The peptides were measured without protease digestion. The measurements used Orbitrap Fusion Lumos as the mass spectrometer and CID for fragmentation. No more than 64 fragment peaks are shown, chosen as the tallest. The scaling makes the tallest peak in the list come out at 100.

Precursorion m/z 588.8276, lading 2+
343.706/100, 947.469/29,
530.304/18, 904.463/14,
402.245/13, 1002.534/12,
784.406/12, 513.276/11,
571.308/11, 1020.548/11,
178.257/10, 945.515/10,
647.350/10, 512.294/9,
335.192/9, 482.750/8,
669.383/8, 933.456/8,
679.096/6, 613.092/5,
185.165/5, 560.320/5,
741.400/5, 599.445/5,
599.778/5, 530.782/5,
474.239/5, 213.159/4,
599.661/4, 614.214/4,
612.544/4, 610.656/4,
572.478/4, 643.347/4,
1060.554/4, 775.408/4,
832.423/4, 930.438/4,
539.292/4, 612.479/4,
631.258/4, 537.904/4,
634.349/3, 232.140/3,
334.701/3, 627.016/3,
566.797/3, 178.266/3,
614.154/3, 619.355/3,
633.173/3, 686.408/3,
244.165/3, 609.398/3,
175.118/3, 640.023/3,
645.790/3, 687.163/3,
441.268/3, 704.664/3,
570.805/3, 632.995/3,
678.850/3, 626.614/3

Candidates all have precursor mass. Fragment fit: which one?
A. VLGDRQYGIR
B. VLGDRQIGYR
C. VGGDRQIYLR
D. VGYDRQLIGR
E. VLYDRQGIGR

Best fit: E

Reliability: secure
Assigned peaks:
175.118  y1
232.140  y2
402.245  y4
530.304  y5
686.408  y6
343.706  y6²⁺
482.750  y8²⁺
539.292  y9²⁺
213.159  b2
647.350  b5
775.408  b6
832.423  b7
945.515  b8
1002.534  b9
513.276  y5-NH3
669.383  y6-NH3
335.192  y6-NH3²⁺
784.406  y7-NH3
947.469  y8-NH3
474.239  y8-NH3²⁺
1060.554  y9-NH3
530.782  y9-NH3²⁺
185.165  a2
619.355  a5